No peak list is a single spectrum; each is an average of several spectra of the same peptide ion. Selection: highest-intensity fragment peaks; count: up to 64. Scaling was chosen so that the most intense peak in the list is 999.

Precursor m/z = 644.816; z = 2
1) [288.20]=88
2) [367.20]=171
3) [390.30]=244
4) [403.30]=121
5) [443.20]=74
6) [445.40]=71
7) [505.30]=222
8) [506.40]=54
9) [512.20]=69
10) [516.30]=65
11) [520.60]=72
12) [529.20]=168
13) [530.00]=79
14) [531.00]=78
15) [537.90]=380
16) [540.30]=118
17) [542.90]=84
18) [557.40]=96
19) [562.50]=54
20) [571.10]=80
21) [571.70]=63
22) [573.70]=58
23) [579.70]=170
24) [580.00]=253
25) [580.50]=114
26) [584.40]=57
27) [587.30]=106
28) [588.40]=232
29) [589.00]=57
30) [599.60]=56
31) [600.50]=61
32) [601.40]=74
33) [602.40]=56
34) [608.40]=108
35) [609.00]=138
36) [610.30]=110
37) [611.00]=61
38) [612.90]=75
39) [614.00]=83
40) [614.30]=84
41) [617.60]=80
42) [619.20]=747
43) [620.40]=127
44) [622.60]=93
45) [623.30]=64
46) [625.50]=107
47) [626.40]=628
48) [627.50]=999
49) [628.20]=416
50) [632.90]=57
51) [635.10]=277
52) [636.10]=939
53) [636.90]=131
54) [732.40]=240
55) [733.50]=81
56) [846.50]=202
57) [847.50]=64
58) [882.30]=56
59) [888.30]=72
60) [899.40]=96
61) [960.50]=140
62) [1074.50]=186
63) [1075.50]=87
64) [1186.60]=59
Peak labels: 390.30 y3, 443.20 b4, 505.30 y4, 506.40 y4 M+1, 537.90 y9++, 540.30 b5-NH3, 557.40 b5, 588.40 y10++, 601.40 y5-H2O, 619.20 y5, 636.10 p-H2O++, 732.40 y6, 733.50 y6 M+1, 846.50 y7, 847.50 y7 M+1, 899.40 b8, 960.50 y8, 1074.50 y9, 1075.50 y9 M+1
Leading candidate: ITNNNLNDSQR
ID confidence: 0.99
Intensity explained: 41%; Bond coverage: 8 of 10; Residues whose order the peaks leave open: S9-R11

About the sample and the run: Sample from Rattus norvegicus. Frag. method: CID. Fragment m/z values are accurate only to about 0.5.